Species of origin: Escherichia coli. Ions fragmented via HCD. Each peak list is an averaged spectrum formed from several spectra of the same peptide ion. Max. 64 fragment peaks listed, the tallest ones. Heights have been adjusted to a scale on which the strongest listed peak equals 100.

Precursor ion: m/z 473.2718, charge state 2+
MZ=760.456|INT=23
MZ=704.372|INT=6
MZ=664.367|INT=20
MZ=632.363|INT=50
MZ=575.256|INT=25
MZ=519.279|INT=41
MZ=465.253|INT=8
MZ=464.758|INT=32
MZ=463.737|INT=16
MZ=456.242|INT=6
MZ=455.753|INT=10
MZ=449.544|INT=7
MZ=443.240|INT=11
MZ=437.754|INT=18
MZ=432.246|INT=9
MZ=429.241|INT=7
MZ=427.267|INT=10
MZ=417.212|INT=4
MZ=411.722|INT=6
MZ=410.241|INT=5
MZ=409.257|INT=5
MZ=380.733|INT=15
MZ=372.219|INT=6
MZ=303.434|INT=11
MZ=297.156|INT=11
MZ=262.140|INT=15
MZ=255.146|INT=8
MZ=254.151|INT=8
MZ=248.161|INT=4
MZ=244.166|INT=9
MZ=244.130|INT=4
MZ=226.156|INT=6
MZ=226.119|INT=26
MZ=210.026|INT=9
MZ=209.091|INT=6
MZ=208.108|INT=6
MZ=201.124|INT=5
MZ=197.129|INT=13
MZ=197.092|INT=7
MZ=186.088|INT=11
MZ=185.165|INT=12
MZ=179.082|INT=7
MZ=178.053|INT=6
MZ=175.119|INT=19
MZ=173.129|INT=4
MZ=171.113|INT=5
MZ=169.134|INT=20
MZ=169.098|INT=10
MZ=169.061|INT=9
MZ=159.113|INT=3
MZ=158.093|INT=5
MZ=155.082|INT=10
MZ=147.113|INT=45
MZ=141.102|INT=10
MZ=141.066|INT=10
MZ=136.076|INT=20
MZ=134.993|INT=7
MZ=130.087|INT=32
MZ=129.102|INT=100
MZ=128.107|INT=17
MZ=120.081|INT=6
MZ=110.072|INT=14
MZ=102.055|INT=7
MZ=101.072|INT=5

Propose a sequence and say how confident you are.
{"ANKLSGLDK": "99%"}

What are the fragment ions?
m/z 129.102: y1-H2O
m/z 632.363: y6
m/z 147.113: y1
m/z 519.279: y5
m/z 464.758: parent-NH3++
m/z 130.087: y1-NH3
m/z 760.456: y7
m/z 437.754: y8++
m/z 380.733: y7++
m/z 262.140: y2
m/z 297.156: b3-NH3
m/z 186.088: b2
m/z 427.267: b4
m/z 432.246: y4
m/z 169.061: b2-NH3
m/z 465.253: parent-NH3++ iso1
m/z 429.241: y8-NH3++
m/z 372.219: y7-NH3++
m/z 171.113: internal GL
m/z 410.241: b4-NH3
m/z 158.093: a2
m/z 409.257: b4-H2O
m/z 201.124: internal LS
m/z 173.129: internal LS-CO
m/z 244.130: y2-H2O

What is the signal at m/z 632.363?
Identity of m/z 632.363: y6 - the last 6 residues (LSGLDK), charge 1+.

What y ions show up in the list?
y1, y2, y4, y5, y6, y7 and y8.

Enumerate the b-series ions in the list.
b2 and b4.